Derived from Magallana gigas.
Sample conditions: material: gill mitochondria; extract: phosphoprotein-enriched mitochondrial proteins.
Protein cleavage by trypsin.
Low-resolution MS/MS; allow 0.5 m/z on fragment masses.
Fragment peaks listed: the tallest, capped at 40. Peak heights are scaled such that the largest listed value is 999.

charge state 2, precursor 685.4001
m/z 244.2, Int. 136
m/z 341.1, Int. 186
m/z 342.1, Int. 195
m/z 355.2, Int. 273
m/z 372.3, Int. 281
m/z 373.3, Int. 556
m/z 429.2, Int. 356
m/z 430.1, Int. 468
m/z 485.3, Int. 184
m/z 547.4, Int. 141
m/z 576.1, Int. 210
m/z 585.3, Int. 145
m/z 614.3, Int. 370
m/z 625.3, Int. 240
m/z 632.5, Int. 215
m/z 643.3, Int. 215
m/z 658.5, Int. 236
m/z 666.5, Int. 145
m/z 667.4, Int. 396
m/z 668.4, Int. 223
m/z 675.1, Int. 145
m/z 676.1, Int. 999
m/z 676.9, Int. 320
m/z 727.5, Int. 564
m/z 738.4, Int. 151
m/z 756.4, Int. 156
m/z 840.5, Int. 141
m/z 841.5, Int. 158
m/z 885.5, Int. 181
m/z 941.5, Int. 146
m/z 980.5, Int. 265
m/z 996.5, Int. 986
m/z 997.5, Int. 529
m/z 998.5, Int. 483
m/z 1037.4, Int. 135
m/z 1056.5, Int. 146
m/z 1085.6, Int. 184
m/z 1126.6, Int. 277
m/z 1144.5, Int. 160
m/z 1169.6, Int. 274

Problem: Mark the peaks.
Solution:
mz,ion
244.2,y2
355.2,y3-NH3 or y6-H2O(2+)
372.3,y3
429.2,b4
485.3,y4
585.3,y10(2+)
614.3,y5
625.3,b6-H2O
643.3,b6
676.1,precursor-H2O(2+)
727.5,y6
738.4,b7-H2O
756.4,b7
840.5,y7
885.5,b8
941.5,y8
980.5,b9-H2O
1056.5,y9
1126.6,b10
1169.6,y10

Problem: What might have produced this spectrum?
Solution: TVLDTILEIQPK
Estimated probability: 99%